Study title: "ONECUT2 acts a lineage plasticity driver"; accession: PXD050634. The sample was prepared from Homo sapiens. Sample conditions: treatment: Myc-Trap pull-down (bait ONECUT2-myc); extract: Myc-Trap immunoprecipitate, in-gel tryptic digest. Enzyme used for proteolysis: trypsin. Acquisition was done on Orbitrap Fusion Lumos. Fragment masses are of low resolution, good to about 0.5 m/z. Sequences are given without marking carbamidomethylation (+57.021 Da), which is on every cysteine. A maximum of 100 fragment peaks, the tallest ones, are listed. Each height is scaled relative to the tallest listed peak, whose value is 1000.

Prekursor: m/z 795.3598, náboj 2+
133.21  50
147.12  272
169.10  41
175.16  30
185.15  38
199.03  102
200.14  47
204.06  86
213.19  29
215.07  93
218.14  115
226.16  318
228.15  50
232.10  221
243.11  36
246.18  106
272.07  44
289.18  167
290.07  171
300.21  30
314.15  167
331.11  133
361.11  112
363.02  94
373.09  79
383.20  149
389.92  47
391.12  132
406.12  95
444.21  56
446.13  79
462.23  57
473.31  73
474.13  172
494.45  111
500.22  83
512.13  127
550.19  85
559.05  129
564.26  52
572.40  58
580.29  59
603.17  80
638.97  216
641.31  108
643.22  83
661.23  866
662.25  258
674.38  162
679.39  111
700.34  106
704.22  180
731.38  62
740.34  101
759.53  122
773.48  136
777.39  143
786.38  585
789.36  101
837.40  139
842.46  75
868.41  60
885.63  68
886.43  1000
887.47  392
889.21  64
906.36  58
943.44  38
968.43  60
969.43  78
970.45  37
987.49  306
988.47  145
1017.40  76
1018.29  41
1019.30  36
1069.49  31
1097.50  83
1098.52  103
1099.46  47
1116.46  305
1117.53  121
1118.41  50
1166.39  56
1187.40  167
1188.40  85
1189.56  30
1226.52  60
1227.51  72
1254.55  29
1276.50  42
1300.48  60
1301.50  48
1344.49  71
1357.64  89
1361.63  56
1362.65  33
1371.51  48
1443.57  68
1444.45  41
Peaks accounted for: 147.12 (y1 +K), 218.14 (y2 +A), 289.18 (y3 +A), 473.31 (y5 +AI), 572.40 (y6 +V), 700.34 (y7 +Q), 837.40 (y8 +H), 1097.50 (y10 +EM), 1357.64 (y12 +ME), 679.39 (y12^2+), 759.53 (y13^2+ +C), 232.10 (b2 +AC), 363.02 (b3 +M), 889.21 (b7), 1017.40 (b8 +Q), 1116.46 (b9 +V), 1187.40 (b10 +A), 1300.48 (b11 +I), 1371.51 (b12 +A), 272.07 (y3-NH3), 215.07 (b2-NH3), 474.13 (b4-H2O), 603.17 (b5-H2O), 1098.52 (b9-H2O), 204.06 (a2), 1018.29 (b8 isotope), 1117.53 (b9 isotope), 1188.40 (b10 isotope), 1301.50 (b11 isotope)
Ranked matches:
1) ACMEEMHQVAIAAK with an M+1 precursor (more likely than not, 75%)